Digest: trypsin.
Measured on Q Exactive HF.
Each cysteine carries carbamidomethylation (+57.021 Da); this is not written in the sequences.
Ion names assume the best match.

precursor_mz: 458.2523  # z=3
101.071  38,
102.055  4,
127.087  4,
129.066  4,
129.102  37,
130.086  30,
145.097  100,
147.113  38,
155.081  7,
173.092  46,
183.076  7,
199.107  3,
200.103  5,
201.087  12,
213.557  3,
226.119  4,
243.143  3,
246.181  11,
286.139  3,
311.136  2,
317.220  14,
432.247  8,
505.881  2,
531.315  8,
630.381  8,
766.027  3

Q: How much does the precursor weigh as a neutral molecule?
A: It comes to 1371.735 Da, via (m/z − 1.00728) × 3.

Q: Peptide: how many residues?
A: Residues: 13.

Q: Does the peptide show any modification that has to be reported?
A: Modifications to report: none.

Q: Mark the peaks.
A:
147.113 → y1 +K
246.181 → y2 +V
317.220 → y3 +A
432.247 → y4 +D
531.315 → y5 +V
630.381 → y6 +V
173.092 → b2 +TA
129.102 → y1-H2O
130.086 → y1-NH3
155.081 → b2-H2O
145.097 → a2
183.076 → AE-H2O internal
200.103 → AQ internal
201.087 → AE internal
243.143 → NK internal
286.139 → VDA internal
101.071 → Imm-Q
102.055 → Imm-E

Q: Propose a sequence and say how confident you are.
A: TAEAQNKVVDAVK
ID confidence: 99%

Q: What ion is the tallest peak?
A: The ion at m/z 145.097 is a2, corresponding to the first 2 residues (TA), charge 1+, minus CO.

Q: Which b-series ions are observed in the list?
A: b2.